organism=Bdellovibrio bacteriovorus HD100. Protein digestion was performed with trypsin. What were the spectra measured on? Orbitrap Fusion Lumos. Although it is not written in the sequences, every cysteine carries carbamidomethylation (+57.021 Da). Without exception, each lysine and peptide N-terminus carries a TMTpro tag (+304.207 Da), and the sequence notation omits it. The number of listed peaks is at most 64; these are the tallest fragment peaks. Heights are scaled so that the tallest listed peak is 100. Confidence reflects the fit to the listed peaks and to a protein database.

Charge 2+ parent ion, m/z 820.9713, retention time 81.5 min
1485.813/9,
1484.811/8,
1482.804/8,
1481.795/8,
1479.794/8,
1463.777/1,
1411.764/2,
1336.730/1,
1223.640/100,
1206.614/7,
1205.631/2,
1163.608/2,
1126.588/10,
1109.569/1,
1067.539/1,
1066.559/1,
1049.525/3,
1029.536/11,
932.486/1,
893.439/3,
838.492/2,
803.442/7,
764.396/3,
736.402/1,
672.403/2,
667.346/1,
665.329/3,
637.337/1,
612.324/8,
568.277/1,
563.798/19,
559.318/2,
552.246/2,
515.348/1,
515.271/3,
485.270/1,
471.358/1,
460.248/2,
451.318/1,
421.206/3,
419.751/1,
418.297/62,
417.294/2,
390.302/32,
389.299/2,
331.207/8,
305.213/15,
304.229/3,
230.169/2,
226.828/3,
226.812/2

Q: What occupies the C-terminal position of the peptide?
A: That is arginine (R).

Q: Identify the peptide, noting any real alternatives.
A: IPPPEMLVEGVR (secure)

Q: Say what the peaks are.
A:
331.207	y3+
460.248	y4+
559.318	y5+
672.403	y6+
803.442	y7+
932.486	y8+
1029.536	y9+
515.271	y9++
1126.588	y10+
563.798	y10++
1223.640	y11+
612.324	y11++
418.297	b1+
515.348	b2+
838.492	b5+
1109.569	y10-NH3+
1205.631	y11-H2O+
1206.614	y11-NH3+
390.302	a1+
421.206	internal-PPPE
552.246	internal-PPPEM
568.277	internal-PPEML
665.329	internal-PPPEML
667.346	internal-PPEMLV
305.213	whole tag